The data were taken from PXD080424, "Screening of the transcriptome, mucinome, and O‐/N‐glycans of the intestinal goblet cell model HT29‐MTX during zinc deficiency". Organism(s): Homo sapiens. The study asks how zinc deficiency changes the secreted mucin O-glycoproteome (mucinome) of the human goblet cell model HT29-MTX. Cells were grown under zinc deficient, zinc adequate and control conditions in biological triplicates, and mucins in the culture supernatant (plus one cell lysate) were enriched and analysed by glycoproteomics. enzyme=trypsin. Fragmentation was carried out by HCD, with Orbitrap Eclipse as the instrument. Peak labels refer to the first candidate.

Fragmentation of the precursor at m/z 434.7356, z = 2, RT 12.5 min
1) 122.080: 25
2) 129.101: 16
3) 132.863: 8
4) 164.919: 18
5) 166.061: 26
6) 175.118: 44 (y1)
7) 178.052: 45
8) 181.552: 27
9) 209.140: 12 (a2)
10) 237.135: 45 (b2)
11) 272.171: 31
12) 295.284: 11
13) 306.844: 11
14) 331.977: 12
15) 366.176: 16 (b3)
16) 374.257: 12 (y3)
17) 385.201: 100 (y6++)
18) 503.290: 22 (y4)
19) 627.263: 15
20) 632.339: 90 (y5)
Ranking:
1. VHEEAKR, high
Modifications: none | Molecular formula: C36H61N13O12 | Theoretical neutral mass: 867.4563 Da | Intensity explained: 58% | Bond coverage: 5 of 6 | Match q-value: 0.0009 | Observed mass: 867.457 Da